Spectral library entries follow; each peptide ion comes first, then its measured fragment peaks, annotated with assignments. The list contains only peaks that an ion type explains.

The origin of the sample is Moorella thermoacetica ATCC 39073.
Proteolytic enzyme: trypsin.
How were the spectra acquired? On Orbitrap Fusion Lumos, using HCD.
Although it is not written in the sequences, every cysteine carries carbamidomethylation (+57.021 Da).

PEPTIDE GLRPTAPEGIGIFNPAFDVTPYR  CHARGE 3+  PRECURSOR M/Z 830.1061
120.0812:0.332 (imm. F)
136.0758:0.339 (imm. Y)
143.1173:0.174 (a2)
169.0965:0.128 (internal AP)
171.1126:0.134 (b2)
175.1193:0.459 (y1)
199.1074:0.146 (internal PT)
201.1235:0.147 (internal VT)
227.1017:0.158 (internal PE)
228.1344:0.160 (internal GIG)
284.1228:0.185 (internal PEG)
418.2077:0.156 (y3-17)
435.2354:0.241 (y3)
440.2370:0.154 (b9(2+))
525.2919:0.284 (b11(2+))
533.2775:0.130 (y9(2+))
536.2843:0.137 (y4)
596.3465:0.141 (b6)
635.3501:0.304 (y5)
655.3170:0.190 (y11-17(2+))
732.3596:0.219 (y6-18)
750.3792:0.205 (y6)
822.4446:0.130 (b8)
879.4783:0.439 (b9)
897.4503:0.371 (y7)
964.5562:0.129 (a10)
968.4763:0.198 (y8)
992.5519:0.260 (b10)
1049.5750:0.797 (b11)
1065.5393:1.000 (y9)
1162.6428:0.239 (b12)
1179.5822:0.269 (y10)
1326.6641:0.324 (y11)
1423.7800:0.133 (b14)
How sure: 99%

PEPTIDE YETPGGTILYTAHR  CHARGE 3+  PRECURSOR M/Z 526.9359
136.0760:1.000 (imm. Y)
155.0817:0.076 (internal PG)
175.1194:0.230 (y1)
212.1032:0.113 (internal PGG)
265.1185:0.726 (a2)
293.1135:0.587 (b2)
312.1803:0.106 (y2)
313.1510:0.326 (internal TPGG)
383.2159:0.192 (y3)
394.1613:0.086 (b3)
426.2359:0.140 (internal PGGTI)
484.2632:0.505 (y4)
539.3209:0.083 (internal PGGTIL)
584.3162:0.110 (y11-18(2+))
593.3232:0.521 (y11(2+))
643.8469:0.188 (y12(2+))
647.3271:0.934 (y5)
688.2931:0.112 (b7-18)
760.4115:0.752 (y6)
801.3793:0.078 (b8-18)
873.4962:0.235 (y7)
974.5391:0.091 (y8)
1031.5626:0.135 (y9)
1088.5859:0.328 (y10)
How sure: 99%

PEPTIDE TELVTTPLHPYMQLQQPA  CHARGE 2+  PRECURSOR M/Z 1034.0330
110.0712:0.117 (imm. H)
185.1651:0.070 (internal LV-28)
187.1078:1.000 (y2)
201.1241:0.089 (internal VT)
203.1027:0.222 (a2)
213.1600:0.049 (internal LV)
226.1186:0.050 (internal QP)
231.0977:0.679 (b2)
242.1510:0.088 (internal QL)
257.1259:0.073 (internal QQ)
297.1553:0.240 (y3-18)
298.1410:0.065 (y3-17)
344.1829:0.530 (b3)
348.2052:0.093 (internal PLH)
370.2093:0.078 (internal QLQ)
415.2568:0.060 (a4)
443.2494:0.091 (b4)
627.3411:0.049 (b6-18)
739.3605:0.095 (internal PLHPYM)
974.5233:0.044 (b9-18)
980.4999:0.057 (b17-18(2+))
992.5416:0.229 (b9)
1224.6682:0.050 (a11)
1252.6537:0.051 (b11)
1383.6943:0.100 (b12)
1422.7163:0.076 (y12)
1511.7572:0.232 (b13)
1624.8688:0.163 (b14)
1752.9098:0.164 (b15)
1880.9364:0.147 (b16)
How sure: 99%